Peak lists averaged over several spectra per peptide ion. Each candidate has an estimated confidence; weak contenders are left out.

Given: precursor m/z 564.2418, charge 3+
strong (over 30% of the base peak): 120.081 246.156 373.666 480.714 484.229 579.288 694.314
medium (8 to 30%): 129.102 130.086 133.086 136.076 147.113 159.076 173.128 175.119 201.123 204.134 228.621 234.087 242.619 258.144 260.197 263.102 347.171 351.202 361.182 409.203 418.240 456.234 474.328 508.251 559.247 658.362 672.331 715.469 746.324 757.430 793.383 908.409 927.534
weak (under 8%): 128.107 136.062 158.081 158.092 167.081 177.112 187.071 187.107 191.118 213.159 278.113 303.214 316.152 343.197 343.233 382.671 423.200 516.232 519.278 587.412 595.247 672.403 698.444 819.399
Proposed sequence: GAK(hex)H(ph)FDVDAFDAR
Confidence: secure
Alternative assignments: none in contention
Modified residues: a hexose on K3 and phosphorylation on H4 | Formula: C70H104N19O28P | Backbone bonds with an ion: 8 of 12 | From protein: Peptidase T (pepT, P29745) | Position in protein: 178-190 | Protein's organism: Escherichia coli
Fragment assignments:
120.081  F immonium
158.092  y1-NH3
175.119  y1
246.156  y2
361.182  y3
508.251  y4
579.288  y5
694.314  y6
793.383  y7
908.409  y8

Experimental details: Biological source: Escherichia coli. MS2 fragmentation method: HCD.